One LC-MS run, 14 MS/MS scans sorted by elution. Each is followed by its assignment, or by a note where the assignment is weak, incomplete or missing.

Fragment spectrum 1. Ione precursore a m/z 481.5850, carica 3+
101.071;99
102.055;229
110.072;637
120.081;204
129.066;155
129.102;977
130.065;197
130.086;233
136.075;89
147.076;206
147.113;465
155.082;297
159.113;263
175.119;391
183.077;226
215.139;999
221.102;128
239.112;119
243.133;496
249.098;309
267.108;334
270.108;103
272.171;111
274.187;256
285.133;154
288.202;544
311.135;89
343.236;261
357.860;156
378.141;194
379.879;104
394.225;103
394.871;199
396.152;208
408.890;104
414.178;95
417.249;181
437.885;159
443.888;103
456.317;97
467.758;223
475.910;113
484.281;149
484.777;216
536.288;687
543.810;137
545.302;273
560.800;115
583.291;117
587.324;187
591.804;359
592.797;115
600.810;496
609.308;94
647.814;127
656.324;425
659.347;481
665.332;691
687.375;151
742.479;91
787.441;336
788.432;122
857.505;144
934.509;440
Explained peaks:
175.119 → y1
288.202 → y2
417.249 → y3
545.302 → y4
659.347 → y5
787.441 → y6
394.225 → y6++
934.509 → y7
467.758 → y7++
536.288 → y8++
357.860 → y8+++
600.810 → y9++
665.332 → y10++
443.888 → y10+++
243.133 → b2
591.804 → y9-H2O++
656.324 → y10-H2O++
215.139 → a2
475.910 → parent-NH3+++
239.112 → int. EH-CO
249.098 → int. EH-H2O
267.108 → int. EH
285.133 → int. HF
378.141 → int. EEH-H2O
396.152 → int. EEH
414.178 → int. EHF
101.071 → imm Q
102.055 → imm E
110.072 → imm H
120.081 → imm F
Peptide call: LEEHFKNQELR
Confidence in the match: very high
Alternatives: none close
Cleavages seen: 10 of 10
Organism: Homo sapiens

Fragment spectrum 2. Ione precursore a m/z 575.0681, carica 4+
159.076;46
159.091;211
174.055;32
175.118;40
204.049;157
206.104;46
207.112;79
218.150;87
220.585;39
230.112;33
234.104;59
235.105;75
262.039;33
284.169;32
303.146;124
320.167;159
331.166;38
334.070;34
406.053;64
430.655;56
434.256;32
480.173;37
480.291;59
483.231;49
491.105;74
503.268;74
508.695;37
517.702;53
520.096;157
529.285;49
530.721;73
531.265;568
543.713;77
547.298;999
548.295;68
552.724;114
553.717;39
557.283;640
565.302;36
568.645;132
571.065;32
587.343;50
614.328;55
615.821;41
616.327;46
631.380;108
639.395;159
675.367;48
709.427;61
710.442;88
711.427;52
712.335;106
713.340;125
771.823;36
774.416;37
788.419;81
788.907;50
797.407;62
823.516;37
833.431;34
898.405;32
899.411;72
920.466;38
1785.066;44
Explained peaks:
175.118 → y1
639.395 → y6
565.302 → y11++
615.821 → y12++
434.256 → b8++
616.327 → y12++ M+1
Peptide call: KESRPGLVTVTSSQSTPAKAPR
Confidence in the match: low
Alternatives: none close

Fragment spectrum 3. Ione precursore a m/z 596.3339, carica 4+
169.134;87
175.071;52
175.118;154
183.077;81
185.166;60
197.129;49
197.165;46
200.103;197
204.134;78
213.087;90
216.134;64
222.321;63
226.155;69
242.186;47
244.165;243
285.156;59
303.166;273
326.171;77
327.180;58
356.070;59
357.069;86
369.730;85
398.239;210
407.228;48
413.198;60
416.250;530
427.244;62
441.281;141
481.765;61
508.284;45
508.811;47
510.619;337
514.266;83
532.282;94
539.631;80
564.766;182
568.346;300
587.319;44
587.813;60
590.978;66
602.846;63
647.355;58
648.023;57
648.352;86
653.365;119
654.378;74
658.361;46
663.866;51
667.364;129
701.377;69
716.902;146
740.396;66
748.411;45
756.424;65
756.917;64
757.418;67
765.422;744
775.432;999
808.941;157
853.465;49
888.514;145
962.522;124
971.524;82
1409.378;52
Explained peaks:
204.134 → y2
568.346 → y6
602.846 → y11++
667.364 → y12++
716.902 → y13++
765.422 → y14++
510.619 → y14+++
808.941 → y15++
539.631 → y15+++
971.524 → y18++
648.023 → y18+++
200.103 → b2
441.281 → b4
653.365 → b6
327.180 → b6++
853.465 → b8
427.244 → b8++
658.361 → y12-H2O++
756.424 → y14-H2O++
756.917 → y14-NH3++
962.522 → y18-H2O++
183.077 → b2-NH3
326.171 → int. LPD
648.352 → y18+++ M+1
757.418 → y14-NH3++ M+1
Peptide call: AQKLPDLSPVENKEHKPGPIGK
Confidence in the match: high
Alternatives: none close
Cleavages seen: 10 of 21
Organism: Homo sapiens

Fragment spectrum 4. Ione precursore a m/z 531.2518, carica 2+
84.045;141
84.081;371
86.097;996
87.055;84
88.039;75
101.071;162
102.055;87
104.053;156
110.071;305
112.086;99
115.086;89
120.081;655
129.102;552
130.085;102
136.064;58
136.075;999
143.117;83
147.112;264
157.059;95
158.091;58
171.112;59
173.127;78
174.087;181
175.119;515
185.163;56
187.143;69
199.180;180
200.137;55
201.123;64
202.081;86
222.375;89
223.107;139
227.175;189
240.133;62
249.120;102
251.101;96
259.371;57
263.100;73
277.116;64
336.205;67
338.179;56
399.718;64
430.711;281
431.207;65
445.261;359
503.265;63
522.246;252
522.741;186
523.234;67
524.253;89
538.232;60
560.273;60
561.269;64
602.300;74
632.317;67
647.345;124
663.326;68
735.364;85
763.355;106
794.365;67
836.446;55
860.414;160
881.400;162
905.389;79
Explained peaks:
147.112 → y1
632.317 → y6
763.355 → y7
860.414 → y8
430.711 → y8++
202.081 → b2
129.102 → y1-H2O
130.085 → y1-NH3
200.137 → y2-H2O
201.123 → y2-NH3
87.055 → a1
174.087 → a2
522.246 → parent-H2O++
522.741 → parent-NH3++
84.045 → imm E-H2O
84.081 → imm K-NH3
86.097 → imm L/I
88.039 → imm D
102.055 → imm E
104.053 → imm M
Peptide call: NSPMEDLGAK
Confidence in the match: high
Alternatives: none close
Cleavages seen: 4 of 9
Organism: Homo sapiens

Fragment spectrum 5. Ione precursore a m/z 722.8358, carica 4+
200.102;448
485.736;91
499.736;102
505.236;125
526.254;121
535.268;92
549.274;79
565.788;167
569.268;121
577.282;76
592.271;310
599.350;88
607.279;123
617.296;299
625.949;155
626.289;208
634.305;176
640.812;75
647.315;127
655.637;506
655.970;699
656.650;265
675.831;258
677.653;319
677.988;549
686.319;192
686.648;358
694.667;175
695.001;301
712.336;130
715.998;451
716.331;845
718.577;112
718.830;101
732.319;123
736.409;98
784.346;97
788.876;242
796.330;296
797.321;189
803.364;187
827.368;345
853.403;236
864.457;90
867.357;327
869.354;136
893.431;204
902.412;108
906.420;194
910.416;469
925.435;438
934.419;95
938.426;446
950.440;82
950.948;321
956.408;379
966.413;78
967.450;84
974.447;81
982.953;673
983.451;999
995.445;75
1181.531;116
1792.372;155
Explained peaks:
712.336 → y5
827.368 → y6
956.408 → y7
592.271 → y9++
626.289 → y20++++
599.350 → b5
736.409 → b6
864.457 → b7
565.788 → b9++
647.315 → b10++
675.831 → b11++
788.876 → b13++
526.254 → b13+++
853.403 → b14++
569.268 → b14+++
910.416 → b15++
607.279 → b15+++
718.577 → parent-NH3++++
718.830 → parent-NH3++++ M+1
Peptide call: RETIVHQHEYGPEENLEDDMYRK
Confidence in the match: very high
Alternatives: none close
Cleavages seen: 13 of 22
Organism: Homo sapiens

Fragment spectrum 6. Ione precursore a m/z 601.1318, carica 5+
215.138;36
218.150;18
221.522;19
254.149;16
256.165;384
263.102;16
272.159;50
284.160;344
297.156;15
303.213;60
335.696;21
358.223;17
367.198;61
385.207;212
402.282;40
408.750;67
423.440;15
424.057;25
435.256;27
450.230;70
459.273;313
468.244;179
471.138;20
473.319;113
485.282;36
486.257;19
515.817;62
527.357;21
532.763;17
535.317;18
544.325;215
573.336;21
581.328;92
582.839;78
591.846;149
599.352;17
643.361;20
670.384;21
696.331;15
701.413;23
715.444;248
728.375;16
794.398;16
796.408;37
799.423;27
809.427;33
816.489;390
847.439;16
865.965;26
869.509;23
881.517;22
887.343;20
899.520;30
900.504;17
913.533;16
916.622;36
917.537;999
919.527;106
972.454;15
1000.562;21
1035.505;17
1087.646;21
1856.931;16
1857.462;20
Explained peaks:
218.150 → y2
527.357 → y5
701.413 → y7
869.509 → y9
435.256 → y9++
Peptide call: VAFDPEQKPLHGVLKTPTSSPASSPLVAK
Confidence in the match: low
Alternatives: none close

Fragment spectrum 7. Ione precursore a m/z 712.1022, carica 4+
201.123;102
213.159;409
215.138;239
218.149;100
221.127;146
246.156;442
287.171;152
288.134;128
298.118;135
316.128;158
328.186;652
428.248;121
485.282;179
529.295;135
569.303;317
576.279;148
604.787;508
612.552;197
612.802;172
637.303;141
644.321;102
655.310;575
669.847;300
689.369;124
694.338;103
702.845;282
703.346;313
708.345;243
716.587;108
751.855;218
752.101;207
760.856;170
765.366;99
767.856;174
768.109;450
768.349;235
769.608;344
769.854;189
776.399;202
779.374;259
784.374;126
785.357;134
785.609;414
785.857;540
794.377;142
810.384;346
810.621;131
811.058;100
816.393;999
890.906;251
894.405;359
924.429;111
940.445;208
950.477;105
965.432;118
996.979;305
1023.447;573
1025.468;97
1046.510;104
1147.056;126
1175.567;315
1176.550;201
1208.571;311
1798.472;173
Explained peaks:
218.149 → y2
569.303 → y10++
760.856 → y13++
890.906 → y15++
940.445 → y16++
996.979 → y17++
1046.510 → y18++
1147.056 → y21++
1175.567 → y22++
816.393 → y23+++
213.159 → b2
328.186 → b3
201.123 → y2-NH3
751.855 → y13-H2O++
Peptide call: VLDAPGGGSVLVMEHMDMRHLSSHAAK
Confidence in the match: high
Alternatives: none close
Cleavages seen: 12 of 26
Organism: Homo sapiens

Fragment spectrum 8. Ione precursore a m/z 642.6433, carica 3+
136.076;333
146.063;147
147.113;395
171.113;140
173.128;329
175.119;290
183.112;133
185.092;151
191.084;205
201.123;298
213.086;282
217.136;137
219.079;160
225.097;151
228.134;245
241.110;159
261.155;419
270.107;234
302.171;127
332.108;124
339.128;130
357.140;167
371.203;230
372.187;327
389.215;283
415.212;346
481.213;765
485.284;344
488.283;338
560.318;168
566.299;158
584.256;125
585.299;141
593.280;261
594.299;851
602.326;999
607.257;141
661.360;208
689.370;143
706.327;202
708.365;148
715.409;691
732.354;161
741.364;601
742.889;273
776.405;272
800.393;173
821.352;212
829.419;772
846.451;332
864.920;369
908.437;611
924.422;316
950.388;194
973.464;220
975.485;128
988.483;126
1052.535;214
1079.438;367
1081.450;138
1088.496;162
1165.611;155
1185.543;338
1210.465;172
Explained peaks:
147.113 → y1
560.318 → y4
829.419 → y7
415.212 → y7++
973.464 → y9
1088.496 → y10
1185.543 → y11
593.280 → y11++
225.097 → b2
481.213 → b4
241.110 → b4++
594.299 → b5
741.364 → b6
566.299 → a5
270.107 → int. PDG
357.140 → int. PDGS
389.215 → int. QLF
Peptide call: HSQQLFPDGSPGDQWVK
Confidence in the match: very high
Alternatives: none close
Cleavages seen: 9 of 16
Organism: Homo sapiens

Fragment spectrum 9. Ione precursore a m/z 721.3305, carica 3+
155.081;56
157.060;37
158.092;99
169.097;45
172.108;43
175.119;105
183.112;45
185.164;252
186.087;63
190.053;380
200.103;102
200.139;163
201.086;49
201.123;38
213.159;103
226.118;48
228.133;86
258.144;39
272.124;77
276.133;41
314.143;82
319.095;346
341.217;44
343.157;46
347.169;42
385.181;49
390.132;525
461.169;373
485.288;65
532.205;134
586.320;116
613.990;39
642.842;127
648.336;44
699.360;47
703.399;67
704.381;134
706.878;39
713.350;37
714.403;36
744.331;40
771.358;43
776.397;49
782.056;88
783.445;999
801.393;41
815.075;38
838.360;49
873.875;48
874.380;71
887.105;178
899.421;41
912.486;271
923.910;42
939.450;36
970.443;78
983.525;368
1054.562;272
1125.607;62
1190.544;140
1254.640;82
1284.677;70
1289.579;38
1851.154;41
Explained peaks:
771.358 → y6
899.421 → y7
970.443 → y8
1190.544 → y10
1289.579 → y11
186.087 → b2
314.143 → b3
385.181 → b4
258.144 → y2-H2O
158.092 → a2
Peptide call: NAQAIEDMVGYAQETQHEK
Confidence in the match: high
Alternatives: none close
Cleavages seen: 8 of 18
Organism: Homo sapiens

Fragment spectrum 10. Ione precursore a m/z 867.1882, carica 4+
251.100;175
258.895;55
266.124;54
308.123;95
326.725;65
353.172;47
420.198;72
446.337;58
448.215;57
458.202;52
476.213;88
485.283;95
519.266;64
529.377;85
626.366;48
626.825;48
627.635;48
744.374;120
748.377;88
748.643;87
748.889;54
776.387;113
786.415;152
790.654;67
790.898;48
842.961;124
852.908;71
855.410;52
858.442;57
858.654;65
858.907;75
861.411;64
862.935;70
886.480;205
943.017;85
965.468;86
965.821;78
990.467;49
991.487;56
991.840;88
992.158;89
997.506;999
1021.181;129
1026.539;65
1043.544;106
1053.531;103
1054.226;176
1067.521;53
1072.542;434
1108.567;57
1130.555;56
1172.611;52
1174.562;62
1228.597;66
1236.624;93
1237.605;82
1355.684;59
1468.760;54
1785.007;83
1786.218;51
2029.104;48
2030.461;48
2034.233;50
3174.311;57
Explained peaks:
529.377 → y4
786.415 → y13++
842.961 → y14++
886.480 → y15++
943.017 → y16++
1043.544 → y18++
1172.611 → y20++
1236.624 → y21++
997.506 → y27+++
1021.181 → y28+++
1053.531 → y29+++
1072.542 → y30+++
251.100 → b2
308.123 → b3
476.213 → b5
458.202 → b5-H2O
448.215 → a5
862.935 → parent-NH3++++
266.124 → int. AGH
420.198 → int. PGAGH
519.266 → int. PGAGHV
Peptide call: SYGPAPGAGHVQEESNLSLQALESRQDDILKR
Confidence in the match: high
Alternatives: none close
Cleavages seen: 12 of 31
Organism: Homo sapiens

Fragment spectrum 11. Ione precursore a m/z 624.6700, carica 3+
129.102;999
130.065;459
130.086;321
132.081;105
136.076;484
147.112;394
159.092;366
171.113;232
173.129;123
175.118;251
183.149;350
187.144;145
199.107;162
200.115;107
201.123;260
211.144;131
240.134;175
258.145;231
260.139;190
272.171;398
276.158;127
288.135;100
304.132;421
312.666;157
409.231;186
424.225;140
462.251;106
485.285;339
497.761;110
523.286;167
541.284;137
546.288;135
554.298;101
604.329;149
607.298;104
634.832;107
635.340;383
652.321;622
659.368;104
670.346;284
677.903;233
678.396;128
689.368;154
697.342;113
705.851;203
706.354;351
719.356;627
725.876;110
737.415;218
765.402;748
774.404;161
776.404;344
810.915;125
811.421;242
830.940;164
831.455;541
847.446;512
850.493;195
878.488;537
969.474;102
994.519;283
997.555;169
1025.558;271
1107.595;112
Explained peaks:
147.112 → y1
276.158 → y2
462.251 → y4
604.329 → y6
719.356 → y7
847.446 → y8
424.225 → y8++
994.519 → y9
497.761 → y9++
1107.595 → y10
554.298 → y10++
652.321 → b6
765.402 → b7
878.488 → b8
1025.558 → b9
634.832 → b11++
129.102 → y1-H2O
130.086 → y1-NH3
258.145 → y2-H2O
850.493 → a8
997.555 → a9
Peptide call: SRGFGFILFKDAASVEK
Confidence in the match: very high
Alternatives: none close
Cleavages seen: 9 of 16
Organism: Homo sapiens

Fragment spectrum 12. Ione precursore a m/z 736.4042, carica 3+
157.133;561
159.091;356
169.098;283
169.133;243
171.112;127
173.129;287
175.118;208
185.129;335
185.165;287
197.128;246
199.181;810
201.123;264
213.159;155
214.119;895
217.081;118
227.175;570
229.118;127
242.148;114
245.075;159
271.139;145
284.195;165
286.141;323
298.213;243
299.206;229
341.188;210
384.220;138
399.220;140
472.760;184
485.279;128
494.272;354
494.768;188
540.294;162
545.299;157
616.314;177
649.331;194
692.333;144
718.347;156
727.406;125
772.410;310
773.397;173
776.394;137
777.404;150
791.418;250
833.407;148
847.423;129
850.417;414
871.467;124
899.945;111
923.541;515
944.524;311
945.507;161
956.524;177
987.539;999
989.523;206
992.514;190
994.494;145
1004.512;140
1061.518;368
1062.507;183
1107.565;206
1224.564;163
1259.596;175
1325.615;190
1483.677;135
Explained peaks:
692.333 → y6
791.418 → y7
987.539 → y9
494.272 → y9++
227.175 → b2
284.195 → b3
944.524 → b8
472.760 → b8++
1107.565 → b9
923.541 → y9-CH4SO
545.299 → b9-H2O++
956.524 → b17-H2O++
199.181 → a2
299.206 → int. LGK
Peptide call: ILGKEFQQYLPVVM[Oxidation]GPLMK
Confidence in the match: low
Alternatives: ILGKEFQQYLPVVMGPLM[Oxidation]K, low
Organism: Homo sapiens

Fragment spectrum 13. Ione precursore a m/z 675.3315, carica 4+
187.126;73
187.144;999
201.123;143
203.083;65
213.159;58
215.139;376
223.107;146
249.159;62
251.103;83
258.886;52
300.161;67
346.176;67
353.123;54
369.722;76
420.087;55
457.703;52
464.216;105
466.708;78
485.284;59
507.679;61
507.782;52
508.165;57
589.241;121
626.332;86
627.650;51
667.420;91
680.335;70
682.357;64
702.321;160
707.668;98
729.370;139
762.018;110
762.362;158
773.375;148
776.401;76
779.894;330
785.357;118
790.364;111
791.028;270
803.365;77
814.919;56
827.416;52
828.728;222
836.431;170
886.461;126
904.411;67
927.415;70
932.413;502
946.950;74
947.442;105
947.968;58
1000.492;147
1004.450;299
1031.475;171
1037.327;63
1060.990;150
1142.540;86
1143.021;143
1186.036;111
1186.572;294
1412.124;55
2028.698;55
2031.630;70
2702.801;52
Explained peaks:
790.364 → y7
927.415 → y8
464.216 → y8++
680.335 → y11++
946.950 → y15++
1004.450 → y16++
1060.990 → y17++
707.668 → y17+++
1142.540 → y18++
762.018 → y18+++
1186.036 → y19++
791.028 → y19+++
828.728 → y20+++
215.139 → b2
886.461 → b14++
1186.572 → y10-NH3
187.144 → a2
201.123 → int. IS
223.107 → int. SY-CO
251.103 → int. SY
Peptide call: TIISYIDEQFERYLHDESGLNR
Confidence in the match: high
Alternatives: none close
Cleavages seen: 9 of 21
Organism: Homo sapiens

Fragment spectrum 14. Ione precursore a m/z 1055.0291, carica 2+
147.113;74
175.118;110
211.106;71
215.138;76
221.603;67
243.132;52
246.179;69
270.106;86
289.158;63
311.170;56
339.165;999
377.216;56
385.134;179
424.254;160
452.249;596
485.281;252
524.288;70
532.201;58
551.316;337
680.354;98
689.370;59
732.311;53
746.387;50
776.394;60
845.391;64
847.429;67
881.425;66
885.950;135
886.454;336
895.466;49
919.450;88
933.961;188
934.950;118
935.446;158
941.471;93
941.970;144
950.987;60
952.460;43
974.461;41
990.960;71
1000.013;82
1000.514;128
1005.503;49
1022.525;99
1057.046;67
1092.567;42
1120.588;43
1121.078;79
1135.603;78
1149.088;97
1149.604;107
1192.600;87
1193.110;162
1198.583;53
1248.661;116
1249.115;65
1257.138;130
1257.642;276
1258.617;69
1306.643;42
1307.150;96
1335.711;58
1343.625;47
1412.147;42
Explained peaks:
147.113 → y1
246.179 → y2
377.216 → y3
524.288 → y4
1022.525 → y8
1135.603 → y9
1335.711 → y11
933.961 → y16++
243.132 → b2
974.461 → b9
1343.625 → b12
1005.503 → y8-NH3
1198.583 → b11-NH3
215.138 → a2
Peptide call: LEPGDDFSLIQQEIFMVK
Confidence in the match: high
Alternatives: none close
Cleavages seen: 9 of 17
Organism: Homo sapiens

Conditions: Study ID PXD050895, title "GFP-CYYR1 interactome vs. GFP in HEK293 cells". Organism(s): Homo sapiens. GFP-Trap pull-down from transfected HEK293 lysates, on-bead trypsin/LysC digestion, C18 StageTip desalting; nanoLC (50 cm C18, 91 min gradient) on Q Exactive HF-X, data-dependent top-20 HCD, label-free quantification. Experimental condition: strain: HEK293; material: cell lysate; extract: GFP-Trap affinity pull-down. Peptides were produced with trypsin as the protease. Measured on Q Exactive HF-X (HCD).